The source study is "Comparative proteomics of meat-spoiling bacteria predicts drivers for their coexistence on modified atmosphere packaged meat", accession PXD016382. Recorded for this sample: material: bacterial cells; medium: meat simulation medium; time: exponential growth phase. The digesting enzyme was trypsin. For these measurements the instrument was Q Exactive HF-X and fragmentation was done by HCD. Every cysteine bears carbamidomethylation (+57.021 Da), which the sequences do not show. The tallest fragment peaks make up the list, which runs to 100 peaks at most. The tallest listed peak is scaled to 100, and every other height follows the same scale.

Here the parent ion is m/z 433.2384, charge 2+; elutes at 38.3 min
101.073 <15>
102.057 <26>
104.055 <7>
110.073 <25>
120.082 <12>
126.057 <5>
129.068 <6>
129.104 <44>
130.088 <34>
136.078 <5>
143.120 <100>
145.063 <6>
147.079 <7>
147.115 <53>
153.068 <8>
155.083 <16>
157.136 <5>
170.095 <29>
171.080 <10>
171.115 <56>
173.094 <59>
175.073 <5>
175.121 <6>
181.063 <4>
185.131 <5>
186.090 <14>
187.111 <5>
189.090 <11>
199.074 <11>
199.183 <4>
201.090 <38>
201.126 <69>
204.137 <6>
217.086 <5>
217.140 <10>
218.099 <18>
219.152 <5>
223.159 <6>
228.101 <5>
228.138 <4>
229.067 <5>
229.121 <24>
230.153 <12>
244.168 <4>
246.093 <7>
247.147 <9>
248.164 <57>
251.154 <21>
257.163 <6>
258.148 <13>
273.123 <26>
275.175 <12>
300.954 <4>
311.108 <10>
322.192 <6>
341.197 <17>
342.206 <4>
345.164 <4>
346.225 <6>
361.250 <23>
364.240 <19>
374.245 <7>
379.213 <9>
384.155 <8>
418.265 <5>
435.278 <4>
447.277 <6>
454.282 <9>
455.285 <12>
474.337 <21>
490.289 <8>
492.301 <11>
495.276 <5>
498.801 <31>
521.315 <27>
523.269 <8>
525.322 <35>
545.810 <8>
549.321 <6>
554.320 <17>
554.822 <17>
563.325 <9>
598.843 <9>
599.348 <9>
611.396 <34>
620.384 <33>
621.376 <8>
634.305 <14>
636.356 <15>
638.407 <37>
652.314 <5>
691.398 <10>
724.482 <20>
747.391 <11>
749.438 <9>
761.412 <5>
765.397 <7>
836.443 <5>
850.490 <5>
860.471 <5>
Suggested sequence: NMVFVQK
Posterior probability: 90%
Modified residues: none
Precursor error: +10.9 ppm
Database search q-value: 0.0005
Source protein: Gfo/Idh/MocA family oxidoreductase (RAK27_11270, A0AAW9K3D4)
Measured neutral mass: 864.462 Da
Residues the ladder does not order: N1-M2
Peak identities:
- 147.115: y1
- 129.104: y1-H2O
- 130.088: y1-NH3
- 620.384: y5
- 521.315: y4
- 218.099: a2
- 101.073: imm Q
- 258.148: y2-NH3
- 120.082: imm F
- 275.175: y2
- 374.245: y3
- 246.093: b2
- 104.055: imm M
- 257.163: y2-H2O
- 229.067: b2-NH3
- 345.164: b3
Probable second peptide in the scan: DLIALHGK (2+, m/z 433.76): y2 204.137, b2 229.121, y3 341.197, b3 342.206, y4 454.282, y5 525.322, y6 638.407